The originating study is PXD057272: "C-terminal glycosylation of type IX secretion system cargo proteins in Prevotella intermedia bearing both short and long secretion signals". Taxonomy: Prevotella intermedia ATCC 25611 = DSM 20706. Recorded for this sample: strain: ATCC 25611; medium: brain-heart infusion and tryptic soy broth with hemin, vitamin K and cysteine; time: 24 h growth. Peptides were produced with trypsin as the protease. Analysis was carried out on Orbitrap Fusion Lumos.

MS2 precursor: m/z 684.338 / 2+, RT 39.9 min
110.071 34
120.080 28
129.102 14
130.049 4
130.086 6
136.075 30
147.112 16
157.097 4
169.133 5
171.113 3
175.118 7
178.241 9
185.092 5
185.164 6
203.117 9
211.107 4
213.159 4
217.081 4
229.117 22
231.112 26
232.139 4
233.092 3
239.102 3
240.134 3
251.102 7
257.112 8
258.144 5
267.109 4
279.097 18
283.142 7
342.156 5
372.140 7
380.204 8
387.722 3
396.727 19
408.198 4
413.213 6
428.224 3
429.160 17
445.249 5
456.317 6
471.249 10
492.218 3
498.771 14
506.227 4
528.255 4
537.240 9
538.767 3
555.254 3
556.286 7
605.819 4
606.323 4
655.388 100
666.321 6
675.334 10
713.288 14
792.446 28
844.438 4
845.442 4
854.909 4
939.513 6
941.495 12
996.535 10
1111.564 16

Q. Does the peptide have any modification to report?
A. Yes (acetylation on the N-terminus).

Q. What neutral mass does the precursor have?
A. Computed: 1366.661 Da. Method: (m/z − 1.00728) × 2.

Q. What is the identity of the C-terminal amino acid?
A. Arginine (R)

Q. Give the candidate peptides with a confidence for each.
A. (+42.01)-DVDGFHPINVGR (0.85)

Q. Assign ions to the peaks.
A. y1 at 175.118, y2 at 232.139, y4 at 445.249, y6 at 655.388, y7 at 792.446, y7++ at 396.727, y8 at 939.513, y9 at 996.535, y9++ at 498.771, y10 at 1111.564, y10++ at 556.286, y11++ at 605.819, b2 at 257.112, b3 at 372.140, b4 at 429.160, b6 at 713.288, y4-NH3 at 428.224, b2-H2O at 239.102, a1 at 130.049, a2 at 229.117, precursor-H2O++ at 675.334, VG-CO internal at 129.102, VG internal at 157.097, GFH internal at 342.156, imm. H at 110.071, imm. F at 120.080, y11++ iso1 at 606.323

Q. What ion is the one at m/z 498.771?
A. m/z 498.771 is due to y9++, that is, the last 9 residues (GFHPINVGR), charge 2+.

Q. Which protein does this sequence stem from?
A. Bifunctional protein FolD (folD, A0A0S3UI34), residues 119 to 130.

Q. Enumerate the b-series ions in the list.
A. b2, b3, b4 and b6.